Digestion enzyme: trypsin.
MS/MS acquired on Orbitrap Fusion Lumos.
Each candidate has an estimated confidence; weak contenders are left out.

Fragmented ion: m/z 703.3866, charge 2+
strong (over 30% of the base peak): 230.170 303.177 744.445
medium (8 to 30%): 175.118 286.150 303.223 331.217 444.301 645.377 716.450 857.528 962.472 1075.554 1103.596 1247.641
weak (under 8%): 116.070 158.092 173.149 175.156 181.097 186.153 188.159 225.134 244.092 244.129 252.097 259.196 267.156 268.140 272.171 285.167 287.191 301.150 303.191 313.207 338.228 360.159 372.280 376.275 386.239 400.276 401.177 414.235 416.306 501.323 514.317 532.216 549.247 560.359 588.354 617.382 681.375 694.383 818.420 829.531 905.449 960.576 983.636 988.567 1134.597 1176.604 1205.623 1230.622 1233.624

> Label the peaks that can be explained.
  175.118 y1 +R
  303.177 y2 +Q
  549.247 y4 +MD
  818.420 y7 +GVI
  905.449 y8 +S
  962.472 y9 +G
  1075.554 y10 +L
  331.217 b1 +[TMT6plex]-T
  444.301 b2 +L
  501.323 b3 +G
  588.354 b4 +S
  645.377 b5 +G
  744.445 b6 +V
  857.528 b7 +I
  988.567 b8 +M
  1103.596 b9 +D
  158.092 y1-NH3
  285.167 y2-H2O
  286.150 y2-NH3
  401.177 y3-NH3
  532.216 y4-NH3
  303.223 a1
  416.306 a2
  560.359 a4
  617.382 a5
  716.450 a6
  829.531 a7
  960.576 a8
  694.383 parent-H2O^2
  244.092 int. DQ
  244.129 int. SGV
  301.150 int. GSGV
  360.159 int. IMD
  230.170 tag ion

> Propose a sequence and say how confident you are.
[TMT6plex]-TLGSGVIMDQR
Probability correct: 99%
Runners-up: none found

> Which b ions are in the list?
b1, b2, b3, b4, b5, b6, b7, b8 and b9.

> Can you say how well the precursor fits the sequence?
Error -0.8 ppm vs. calculated m/z 703.3872.

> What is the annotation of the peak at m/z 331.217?
The peak at m/z 331.217 comes from b1, that is, the first residue (T), charge 1+.